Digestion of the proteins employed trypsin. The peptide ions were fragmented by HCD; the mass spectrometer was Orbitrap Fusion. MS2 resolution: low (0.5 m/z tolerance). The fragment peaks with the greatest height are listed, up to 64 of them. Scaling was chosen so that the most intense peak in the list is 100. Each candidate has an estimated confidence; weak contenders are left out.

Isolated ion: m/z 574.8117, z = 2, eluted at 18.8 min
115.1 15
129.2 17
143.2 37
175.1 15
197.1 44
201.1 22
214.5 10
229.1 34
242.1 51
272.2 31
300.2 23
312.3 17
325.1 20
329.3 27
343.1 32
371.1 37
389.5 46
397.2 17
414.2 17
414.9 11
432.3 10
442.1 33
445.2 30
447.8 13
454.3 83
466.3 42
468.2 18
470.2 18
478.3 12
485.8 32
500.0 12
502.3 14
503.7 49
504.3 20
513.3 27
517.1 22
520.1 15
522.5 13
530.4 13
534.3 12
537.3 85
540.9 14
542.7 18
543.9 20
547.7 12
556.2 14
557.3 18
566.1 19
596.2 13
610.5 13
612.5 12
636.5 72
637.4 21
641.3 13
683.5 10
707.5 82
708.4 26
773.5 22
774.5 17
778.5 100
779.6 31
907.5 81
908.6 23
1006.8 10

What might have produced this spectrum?
- AAVEAAVAHGPR, probability 0.99

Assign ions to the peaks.
175.1 is y1 | 272.2 is y2 | 329.3 is y3 | 466.3 is y4 | 537.3 is y5 | 636.5 is y6 | 707.5 is y7 | 778.5 is y8 | 907.5 is y9 | 454.3 is y9^2+ | 503.7 is y10^2+ | 143.2 is b2 | 242.1 is b3 | 442.1 is b5 | 513.3 is b6 | 683.5 is b8 | 312.3 is y3-NH3 | 115.1 is a2 | 414.2 is a5 | 566.1 is p-H2O^2+ | 637.4 is y6 isotope | 708.4 is y7 isotope | 779.6 is y8 isotope | 908.6 is y9 isotope

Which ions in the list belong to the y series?
y1, y2, y3, y4, y5, y6, y7, y8, y9 and y10.